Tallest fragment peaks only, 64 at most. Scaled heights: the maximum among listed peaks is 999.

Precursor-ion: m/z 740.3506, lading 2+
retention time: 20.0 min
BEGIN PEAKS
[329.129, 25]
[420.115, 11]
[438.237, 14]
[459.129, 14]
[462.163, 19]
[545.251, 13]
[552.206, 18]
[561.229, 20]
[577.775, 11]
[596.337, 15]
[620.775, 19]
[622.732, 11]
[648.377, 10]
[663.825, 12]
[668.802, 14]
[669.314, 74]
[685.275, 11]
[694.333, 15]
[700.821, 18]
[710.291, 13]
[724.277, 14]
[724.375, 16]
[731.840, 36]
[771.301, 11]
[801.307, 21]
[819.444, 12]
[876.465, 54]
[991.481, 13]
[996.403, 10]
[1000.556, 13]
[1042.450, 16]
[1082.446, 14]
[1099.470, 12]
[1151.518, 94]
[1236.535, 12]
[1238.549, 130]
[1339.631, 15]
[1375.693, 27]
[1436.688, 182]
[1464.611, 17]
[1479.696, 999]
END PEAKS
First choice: [Carbamyl]-VVSC[Carbamidomethyl]DGGGGPLGHPK, fairly confident
Formula: C61H98N20O21S | Theoretical neutral mass: 1478.6936 Da | Share of listed intensity explained: 73% | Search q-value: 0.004 | Protein: Zinc finger CHCC-type domain-containing protein (PDIGIT_LOCUS2939, A0A9W4U601) | Organism: Periconia digitata | Residues whose order the peaks leave open: P10-L11, P14-K15
Labelled peaks:
| m/z | ion |
|---|---|
| 420.115 | internal SC[Carbamidomethyl]DG |
| 438.237 | y4 |
| 462.163 | internal VSC[Carbamidomethyl]D |
| 648.377 | y6 |
| 669.314 | y14²⁺ |
| 731.840 | precursor-NH3²⁺ |
| 819.444 | y9 |
| 876.465 | y10 |
| 991.481 | y11 |
| 1042.450 | b11 |
| 1099.470 | b12 |
| 1151.518 | y12 |
| 1236.535 | b13 |
| 1238.549 | y13 |
| 1479.696 | precursor |

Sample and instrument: The material is from Periconia digitata. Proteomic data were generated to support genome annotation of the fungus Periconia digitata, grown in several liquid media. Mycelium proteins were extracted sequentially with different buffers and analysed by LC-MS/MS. Conditions of this sample: strain: Y3 (CNCM I-4278); material: mycelium. The digest was prepared with trypsin. MS/MS acquired on timsTOF Pro.